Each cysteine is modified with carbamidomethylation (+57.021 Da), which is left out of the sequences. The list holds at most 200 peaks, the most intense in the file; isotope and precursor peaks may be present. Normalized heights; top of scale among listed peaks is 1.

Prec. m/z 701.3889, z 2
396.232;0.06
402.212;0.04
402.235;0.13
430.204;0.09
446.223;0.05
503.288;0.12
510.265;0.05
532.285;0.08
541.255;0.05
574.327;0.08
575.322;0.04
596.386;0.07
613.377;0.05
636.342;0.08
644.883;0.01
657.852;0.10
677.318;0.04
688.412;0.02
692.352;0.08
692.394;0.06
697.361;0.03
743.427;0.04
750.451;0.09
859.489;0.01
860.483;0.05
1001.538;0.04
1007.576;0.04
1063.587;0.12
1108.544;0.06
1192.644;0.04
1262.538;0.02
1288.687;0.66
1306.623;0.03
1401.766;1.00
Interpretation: IPQGFATLATPSAK
Probability correct: 99%
Not ruled out: none found
Theoretical neutral mass: 1400.7664 Da
Precursor mass error: -2.2 ppm
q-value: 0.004
Protein match: Large ribosomal subunit protein bL9 (rplI, A5FE75)
Residues: 31-44
Residues the ladder does not order: P2-Q3, A6-L8, P11-K14
Fragment assignments: b4 = 396.232 | y4 = 402.235 | y5 = 503.288 | y11²⁺ = 532.285 | y6 = 574.327 | y13-NH3²⁺ = 636.342 | precursor-H2O²⁺ = 692.394 | b7-H2O = 697.361 | y9 = 859.489 | y11 = 1063.587 | y13 = 1288.687

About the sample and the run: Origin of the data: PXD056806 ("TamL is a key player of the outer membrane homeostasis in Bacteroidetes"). Taxon: Flavobacterium johnsoniae. Sample conditions: medium: CYE medium. For digestion, trypsin was used. Measurements were performed with timsTOF Pro as the instrument.